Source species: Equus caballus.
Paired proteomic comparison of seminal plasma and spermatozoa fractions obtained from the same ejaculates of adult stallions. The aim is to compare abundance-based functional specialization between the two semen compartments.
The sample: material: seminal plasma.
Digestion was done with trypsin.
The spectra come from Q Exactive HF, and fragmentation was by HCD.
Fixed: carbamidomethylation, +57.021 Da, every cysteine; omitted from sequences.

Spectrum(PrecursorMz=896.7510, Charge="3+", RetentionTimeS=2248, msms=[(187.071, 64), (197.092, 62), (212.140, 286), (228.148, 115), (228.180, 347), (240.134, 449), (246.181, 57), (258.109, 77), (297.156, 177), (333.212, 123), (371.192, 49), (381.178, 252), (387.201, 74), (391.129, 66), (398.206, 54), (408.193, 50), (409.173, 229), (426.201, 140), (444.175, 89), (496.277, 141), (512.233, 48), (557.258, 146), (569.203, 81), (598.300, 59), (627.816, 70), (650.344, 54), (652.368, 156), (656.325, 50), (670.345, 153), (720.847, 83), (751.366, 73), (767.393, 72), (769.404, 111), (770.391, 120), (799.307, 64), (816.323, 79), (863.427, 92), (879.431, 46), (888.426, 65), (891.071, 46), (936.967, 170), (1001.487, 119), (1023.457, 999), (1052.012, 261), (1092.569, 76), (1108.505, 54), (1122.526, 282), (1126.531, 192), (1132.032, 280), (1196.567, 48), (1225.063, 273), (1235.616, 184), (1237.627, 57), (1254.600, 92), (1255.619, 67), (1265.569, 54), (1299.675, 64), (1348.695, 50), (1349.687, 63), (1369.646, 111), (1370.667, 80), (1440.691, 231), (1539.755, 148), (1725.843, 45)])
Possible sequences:
- [+26.0157]-VNGECTEFSVVADKTEEDGVYSVK	80%
Precursor neutral mass: 2687.231 Da
Assigned peaks: 187.071: GE internal, 212.140: a(2), 240.134: b(2), 246.181: y(2), 297.156: b(3), 333.212: y(3), 391.129: ECT internal, 398.206: a(4), 408.193: b(4)-18, 409.173: b(4)-17, 426.201: b(4), 496.277: y(4), 569.203: b(5)-17, 627.816: y(11)^2, 652.368: y(6), 720.847: y(13)^2, 767.393: y(7), 770.391: y(14)^2, 799.307: b(7)-17, 816.323: b(7), 863.427: y(16)^2, 891.071: parent-17^3, 936.967: y(17)^2, 1001.487: y(18)^2, 1052.012: y(19)^2, 1108.505: y(10)-18, 1126.531: y(10), 1132.032: y(20)^2, 1196.567: y(21)^2, 1225.063: y(22)^2, 1369.646: y(12), 1440.691: y(13), 1539.755: y(14), 1725.843: y(16)